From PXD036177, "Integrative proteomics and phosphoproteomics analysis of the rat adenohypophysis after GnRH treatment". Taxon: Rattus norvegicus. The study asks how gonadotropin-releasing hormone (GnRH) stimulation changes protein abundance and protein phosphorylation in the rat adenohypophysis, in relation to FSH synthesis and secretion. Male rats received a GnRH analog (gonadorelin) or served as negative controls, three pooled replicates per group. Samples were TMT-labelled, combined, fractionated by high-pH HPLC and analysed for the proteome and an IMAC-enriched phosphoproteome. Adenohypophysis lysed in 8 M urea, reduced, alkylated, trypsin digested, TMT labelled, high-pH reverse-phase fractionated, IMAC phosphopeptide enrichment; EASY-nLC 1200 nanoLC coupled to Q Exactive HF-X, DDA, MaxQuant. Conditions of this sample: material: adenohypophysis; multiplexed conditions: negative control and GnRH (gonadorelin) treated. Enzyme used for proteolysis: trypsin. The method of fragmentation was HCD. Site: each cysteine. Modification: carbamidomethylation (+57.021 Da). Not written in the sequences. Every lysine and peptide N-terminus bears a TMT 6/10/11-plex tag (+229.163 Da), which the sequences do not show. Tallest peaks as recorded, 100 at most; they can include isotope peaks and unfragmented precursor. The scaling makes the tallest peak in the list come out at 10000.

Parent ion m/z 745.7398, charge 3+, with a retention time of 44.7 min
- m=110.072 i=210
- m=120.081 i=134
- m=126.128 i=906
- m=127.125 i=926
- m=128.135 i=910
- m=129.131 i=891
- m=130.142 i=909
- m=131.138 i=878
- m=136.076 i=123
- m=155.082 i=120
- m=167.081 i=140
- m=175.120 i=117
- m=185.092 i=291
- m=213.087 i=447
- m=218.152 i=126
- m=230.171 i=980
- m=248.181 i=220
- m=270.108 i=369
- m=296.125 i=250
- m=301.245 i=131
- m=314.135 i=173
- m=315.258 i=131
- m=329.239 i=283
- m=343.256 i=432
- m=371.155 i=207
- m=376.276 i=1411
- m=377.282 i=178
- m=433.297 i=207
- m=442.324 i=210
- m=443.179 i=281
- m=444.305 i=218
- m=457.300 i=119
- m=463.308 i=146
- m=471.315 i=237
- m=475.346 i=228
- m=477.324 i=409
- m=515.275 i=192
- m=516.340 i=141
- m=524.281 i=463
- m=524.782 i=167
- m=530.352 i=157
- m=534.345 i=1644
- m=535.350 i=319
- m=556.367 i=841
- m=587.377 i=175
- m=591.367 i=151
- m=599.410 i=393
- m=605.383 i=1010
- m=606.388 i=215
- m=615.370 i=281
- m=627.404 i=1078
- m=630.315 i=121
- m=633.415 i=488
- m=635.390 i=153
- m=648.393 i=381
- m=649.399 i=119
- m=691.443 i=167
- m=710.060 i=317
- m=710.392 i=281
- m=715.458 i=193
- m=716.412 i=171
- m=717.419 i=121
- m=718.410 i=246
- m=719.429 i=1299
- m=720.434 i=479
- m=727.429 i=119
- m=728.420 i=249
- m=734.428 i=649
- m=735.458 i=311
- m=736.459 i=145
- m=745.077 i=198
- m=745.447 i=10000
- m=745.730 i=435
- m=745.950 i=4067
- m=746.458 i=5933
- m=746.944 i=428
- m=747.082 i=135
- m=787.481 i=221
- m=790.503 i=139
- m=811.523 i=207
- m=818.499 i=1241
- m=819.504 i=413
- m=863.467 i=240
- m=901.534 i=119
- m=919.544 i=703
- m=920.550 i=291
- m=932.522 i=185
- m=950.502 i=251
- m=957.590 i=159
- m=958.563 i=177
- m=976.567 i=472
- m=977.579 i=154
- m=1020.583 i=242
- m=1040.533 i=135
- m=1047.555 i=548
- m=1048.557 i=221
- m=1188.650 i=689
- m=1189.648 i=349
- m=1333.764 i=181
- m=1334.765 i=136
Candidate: LTFGAVTGPDPSEEAGTK
Estimated confidence: firm, 99%
Mods: only the fixed ones
Elemental formula: C93[13C]8H161N21[15N]2O33
Theoretical neutral mass: 2234.1836 Da
Intensity explained: 45%
Cleavages seen: 16 of 17
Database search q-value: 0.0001
From protein: Protein-glutamine gamma-glutamyltransferase 2 (Tgm2, Q9WVJ6)
Residues: 57-74
Species: Rattus norvegicus
Measured neutral mass: 2234.198 Da
Order taken from the database: P9-D10
Peak annotations: 120.081 = imm. F, 126.128 = reporter ion, 127.125 = reporter ion, 128.135 = reporter ion, 129.131 = reporter ion, 130.142 = reporter ion, 131.138 = reporter ion, 155.082 = internal GP, 167.081 = internal PS-H2O, 185.092 = internal PS, 213.087 = internal PD, 230.171 = intact tag, 270.108 = internal GPD, 296.125 = internal PSE-H2O, 314.135 = internal PSE, 315.258 = a1, 343.256 = b1, 371.155 = internal TGPD, 376.276 = y1, 377.282 = y1 isotope, 443.179 = internal PSEE, 444.305 = b2, 477.324 = y2, 515.275 = y8-H2O++, 516.340 = y3-H2O, 524.281 = y8++, 524.782 = y8++ isotope, 534.345 = y3, 535.350 = y3 isotope, 587.377 = y4-H2O, 591.367 = b3, 605.383 = y4, 606.388 = y4 isotope, 630.315 = y10++, 648.393 = b4, 649.399 = b4 isotope, 716.412 = y5-H2O, 717.419 = y5-H2O isotope, 719.429 = b5, 720.434 = b5 isotope, 734.428 = y5, 790.503 = a6, 818.499 = b6, 819.504 = b6 isotope, 863.467 = y6, 901.534 = b7-H2O, 919.544 = b7, 920.550 = b7 isotope, 950.502 = y7, 958.563 = b8-H2O, 976.567 = b8, 1047.555 = y8, 1048.557 = y8 isotope, 1188.650 = b10, 1189.648 = b10 isotope